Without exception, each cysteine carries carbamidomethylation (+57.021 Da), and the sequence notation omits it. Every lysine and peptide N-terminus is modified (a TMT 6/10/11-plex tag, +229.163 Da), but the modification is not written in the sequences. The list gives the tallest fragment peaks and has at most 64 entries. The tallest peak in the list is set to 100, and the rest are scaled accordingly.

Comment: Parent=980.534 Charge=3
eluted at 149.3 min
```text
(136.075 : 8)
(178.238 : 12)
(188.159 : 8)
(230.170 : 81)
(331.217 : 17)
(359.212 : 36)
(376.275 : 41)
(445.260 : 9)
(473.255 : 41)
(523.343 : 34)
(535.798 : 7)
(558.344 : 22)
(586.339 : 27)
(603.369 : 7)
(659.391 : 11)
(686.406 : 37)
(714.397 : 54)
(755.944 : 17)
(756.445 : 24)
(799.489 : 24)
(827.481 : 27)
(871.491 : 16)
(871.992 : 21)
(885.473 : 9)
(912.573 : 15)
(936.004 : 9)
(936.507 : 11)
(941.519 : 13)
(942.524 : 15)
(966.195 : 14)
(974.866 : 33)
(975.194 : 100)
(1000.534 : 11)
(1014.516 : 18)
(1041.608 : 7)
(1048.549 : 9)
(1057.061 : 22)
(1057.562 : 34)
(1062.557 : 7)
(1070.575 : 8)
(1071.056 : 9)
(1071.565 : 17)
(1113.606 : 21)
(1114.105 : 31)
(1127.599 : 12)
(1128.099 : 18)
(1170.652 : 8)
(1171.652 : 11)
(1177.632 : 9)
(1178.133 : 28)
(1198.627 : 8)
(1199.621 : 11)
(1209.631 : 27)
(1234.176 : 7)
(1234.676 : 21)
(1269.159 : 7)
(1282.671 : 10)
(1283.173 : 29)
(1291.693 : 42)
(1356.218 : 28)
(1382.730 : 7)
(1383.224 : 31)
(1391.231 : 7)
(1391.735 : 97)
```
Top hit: ENLQLN[+0.9840]QETEAIREELLYFK (confidence 55%); or ENLQLNQ[+0.9840]ETEAIREELLYFK (confidence 30%); or another sequence or form (confidence 15%)
The doubt is over which residue is modified.
Peak annotations, assuming the first:
ion	m/z
immonium Y	136.08
whole tag	230.17
a1	331.22
b1	359.21
y1	376.28
a2	445.26
b2	473.26
y2	523.34
a3	558.34
b3	586.34
y3	686.41
b4	714.40
y10^2	755.94
y10^2+i	756.45
y4	799.49
b5	827.48
b13^2	885.47
y5	912.57
b6	942.52
prec-NH3^3	974.87
prec-NH3^3+i	975.19
b15^2	1014.52
y6	1041.61
y15-NH3^2	1048.55
y15^2	1057.06
y15^2+i	1057.56
b16-NH3^2	1062.56
b7	1070.58
b16^2	1071.06
b16^2+i	1071.57
y16^2	1113.61
y16^2+i	1114.11
b17^2	1127.60
b17^2+i	1128.10
y7	1170.65
y7+i	1171.65
y17^2	1177.63
b8	1199.62
y18^2	1234.18
b19^2	1282.67

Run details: The sample was taken from Felis catus. Conditions of this sample: material: kidney cortex. The protein sample was treated with trypsin for digestion. Note that the instrument was Orbitrap Fusion Lumos.